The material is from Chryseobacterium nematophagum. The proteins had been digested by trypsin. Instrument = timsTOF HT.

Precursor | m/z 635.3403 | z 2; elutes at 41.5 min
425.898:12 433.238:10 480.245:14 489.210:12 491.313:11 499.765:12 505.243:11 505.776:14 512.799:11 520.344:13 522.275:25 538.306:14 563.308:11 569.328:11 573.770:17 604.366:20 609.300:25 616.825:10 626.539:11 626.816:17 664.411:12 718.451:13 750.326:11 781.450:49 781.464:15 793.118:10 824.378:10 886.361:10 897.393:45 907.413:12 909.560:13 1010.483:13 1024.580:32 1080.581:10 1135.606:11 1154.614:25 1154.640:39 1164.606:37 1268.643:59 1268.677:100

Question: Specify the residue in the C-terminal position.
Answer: Lysine, i.e. K.

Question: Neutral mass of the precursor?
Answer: Evaluating 2 × (m/z − 1.00728) gives 1268.666 Da.

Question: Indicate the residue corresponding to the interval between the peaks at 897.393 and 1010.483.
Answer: Spacing 113.090 -> leucine or isoleucine (L/I), residue mass 113.084.

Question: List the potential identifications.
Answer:
- NMDKFNFLIK (high)

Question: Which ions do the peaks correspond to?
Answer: {"y4": 520.34, "y6": 781.46, "y7": 909.56, "y8": 1024.58, "y8²⁺": 512.80, "b4": 489.21, "b6": 750.33, "b7": 897.39, "b8": 1010.48, "precursor-NH3²⁺": 626.82, "DKFN internal": 505.24, "FNFL internal": 522.28}

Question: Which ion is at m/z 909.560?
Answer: The signal at m/z 909.560 corresponds to y7, namely the last 7 residues (KFNFLIK), charge 1+.

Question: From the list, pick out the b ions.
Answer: b4, b6, b7 and b8.

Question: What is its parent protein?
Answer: Cell shape-determining protein MreB (mreB, A0A3M7TD22), residues 332 to 341.